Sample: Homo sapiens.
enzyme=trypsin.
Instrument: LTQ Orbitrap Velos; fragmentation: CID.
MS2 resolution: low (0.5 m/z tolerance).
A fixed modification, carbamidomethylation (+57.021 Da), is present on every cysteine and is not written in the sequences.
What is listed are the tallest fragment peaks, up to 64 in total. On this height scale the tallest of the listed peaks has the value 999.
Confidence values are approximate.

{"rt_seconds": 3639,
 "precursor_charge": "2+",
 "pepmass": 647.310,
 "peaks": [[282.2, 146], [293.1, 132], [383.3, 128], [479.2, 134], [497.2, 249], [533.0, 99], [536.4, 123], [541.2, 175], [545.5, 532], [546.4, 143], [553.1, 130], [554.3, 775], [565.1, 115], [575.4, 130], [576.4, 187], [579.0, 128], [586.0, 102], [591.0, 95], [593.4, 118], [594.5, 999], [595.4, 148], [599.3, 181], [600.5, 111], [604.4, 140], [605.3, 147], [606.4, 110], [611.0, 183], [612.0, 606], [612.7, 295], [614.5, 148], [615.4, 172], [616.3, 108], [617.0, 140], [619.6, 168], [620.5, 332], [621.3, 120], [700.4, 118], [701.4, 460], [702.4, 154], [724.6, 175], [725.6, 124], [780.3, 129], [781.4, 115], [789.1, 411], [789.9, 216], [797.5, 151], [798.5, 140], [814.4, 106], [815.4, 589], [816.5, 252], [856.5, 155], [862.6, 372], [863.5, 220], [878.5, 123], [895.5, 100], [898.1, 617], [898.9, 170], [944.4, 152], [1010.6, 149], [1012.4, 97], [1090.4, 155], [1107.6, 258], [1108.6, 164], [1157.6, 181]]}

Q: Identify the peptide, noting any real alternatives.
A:
1. SVYENGFNTPR[Label:13C(6)15N(4)] | 99%

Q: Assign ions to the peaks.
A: y(2)+ (282.2) | y(3)+ (383.3) | b(4)+ (479.2) | y(4)+ (497.2) | y(9)-H2O++ (545.5) | y(9)++ (554.3) | b(5)+ (593.4) | y(6)+ (701.4) | y(6)+ isotope (702.4) | b(7)-NH3+ (780.3) | b(7)+ or y(7)-H2O+ (797.5) | y(7)+ (815.4) | y(7)+ isotope (816.5) | y(8)+ (944.4) | b(9)+ (1012.4) | y(9)+ (1107.6) | y(9)+ isotope (1108.6)

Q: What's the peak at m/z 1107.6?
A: Ion: y(9)+. m/z: 1107.6. Corresponds to the last 9 residues (YENGFNTPR), charge 1+.

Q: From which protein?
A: Peroxidasin homolog (PXDN, Q92626), residues 769 to 779.

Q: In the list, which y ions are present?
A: y2, y3, y4, y6, y7, y8 and y9.